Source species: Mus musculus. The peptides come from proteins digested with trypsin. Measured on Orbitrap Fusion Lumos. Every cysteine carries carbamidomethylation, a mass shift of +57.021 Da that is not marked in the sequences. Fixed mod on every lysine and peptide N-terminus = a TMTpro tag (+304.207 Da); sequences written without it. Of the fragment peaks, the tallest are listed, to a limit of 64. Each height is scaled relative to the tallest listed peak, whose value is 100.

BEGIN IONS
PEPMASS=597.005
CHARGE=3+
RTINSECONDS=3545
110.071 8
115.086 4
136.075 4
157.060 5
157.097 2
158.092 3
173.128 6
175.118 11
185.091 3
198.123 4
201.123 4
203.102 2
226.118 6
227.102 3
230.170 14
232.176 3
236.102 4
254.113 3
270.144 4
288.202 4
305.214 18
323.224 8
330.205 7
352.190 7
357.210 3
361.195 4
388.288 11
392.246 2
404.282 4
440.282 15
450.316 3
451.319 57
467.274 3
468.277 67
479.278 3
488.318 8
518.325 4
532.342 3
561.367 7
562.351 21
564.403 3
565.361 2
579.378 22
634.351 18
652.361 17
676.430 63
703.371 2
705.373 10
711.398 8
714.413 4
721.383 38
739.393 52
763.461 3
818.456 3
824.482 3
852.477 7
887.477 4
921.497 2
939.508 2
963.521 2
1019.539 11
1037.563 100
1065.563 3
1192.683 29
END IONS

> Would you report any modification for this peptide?
The answer is no.

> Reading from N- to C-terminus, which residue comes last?
That is lysine (K).

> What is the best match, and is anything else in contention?
  YPSSISSSPQK: 99%

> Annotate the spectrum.
136.075: imm. Y | 157.097: int(PS-CO) | 173.128: int(SI-CO) | 185.091: int(PS) | 198.123: int(PQ-CO) | 201.123: int(SI) | 226.118: int(PQ) | 305.214: cleaved tag | 330.205: y3-NH3 2+ | 440.282: a1 | 451.319: y1 | 468.277: b1 | 561.367: y2-H2O | 562.351: y2-NH3 | 579.378: y2 | 634.351: b3-H2O | 652.361: b3 | 676.430: y3 | 711.398: a4 | 721.383: b4-H2O | 739.393: b4 | 763.461: y4 | 824.482: a5 | 852.477: b5 | 921.497: b6-H2O | 939.508: b6

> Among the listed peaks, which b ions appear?
b1, b3, b4, b5 and b6.

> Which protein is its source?
Ubiquitin-associated protein 2-like (Ubap2l, Q80X50), residues 622 to 632 (not unique: other genes encoding it, 1).

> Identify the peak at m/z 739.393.
m/z 739.393, ion b4, the first 4 residues (YPSS), charge 1+.

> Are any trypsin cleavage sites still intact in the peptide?
None were missed.